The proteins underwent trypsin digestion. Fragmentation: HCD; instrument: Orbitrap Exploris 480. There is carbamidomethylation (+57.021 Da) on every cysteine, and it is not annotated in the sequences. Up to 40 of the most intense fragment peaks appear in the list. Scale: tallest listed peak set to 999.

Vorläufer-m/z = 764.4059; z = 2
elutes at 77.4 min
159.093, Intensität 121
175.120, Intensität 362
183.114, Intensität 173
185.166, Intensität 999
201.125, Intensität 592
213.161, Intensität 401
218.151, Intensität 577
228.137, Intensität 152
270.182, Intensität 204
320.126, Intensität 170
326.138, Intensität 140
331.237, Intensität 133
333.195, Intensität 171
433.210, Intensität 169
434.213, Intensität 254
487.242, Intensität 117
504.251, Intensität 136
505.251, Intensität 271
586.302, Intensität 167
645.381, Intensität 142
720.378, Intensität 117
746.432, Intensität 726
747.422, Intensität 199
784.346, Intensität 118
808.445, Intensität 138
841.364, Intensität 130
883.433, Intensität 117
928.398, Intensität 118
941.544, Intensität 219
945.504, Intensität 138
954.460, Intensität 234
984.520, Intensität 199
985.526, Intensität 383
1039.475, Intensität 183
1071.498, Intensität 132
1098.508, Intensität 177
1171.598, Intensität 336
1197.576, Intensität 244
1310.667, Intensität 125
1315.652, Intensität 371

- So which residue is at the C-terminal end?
  Alanine [A].

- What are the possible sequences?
  VIGSPEHYAWGIKA (0.99)

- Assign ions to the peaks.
  159.09 (imm(W)), 185.17 (a2), 201.13 (y2-NH3), 213.16 (b2), 218.15 (y2), 270.18 (b3), 331.24 (y3), 433.21 (b8-H2O++), 586.30 (y10++), 645.38 (y6), 720.38 (b7), 784.35 (PEHYAW internal), 808.45 (y7), 883.43 (b8), 945.50 (y8), 954.46 (b9), 1171.60 (y10), 1197.58 (b11), 1310.67 (b12), 1315.65 (y12)

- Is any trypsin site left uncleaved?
  1 missed, following K13.

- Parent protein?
  Low molecular mass lipoprotein 3 (LP3, Q00802), residues 242 to 255 (shared; other genes: 4).

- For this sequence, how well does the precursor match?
  Calculation gives m/z 764.4014, hence an error of +5.9 ppm.

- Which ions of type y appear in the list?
  y2, y3, y6, y7, y8, y10 and y12.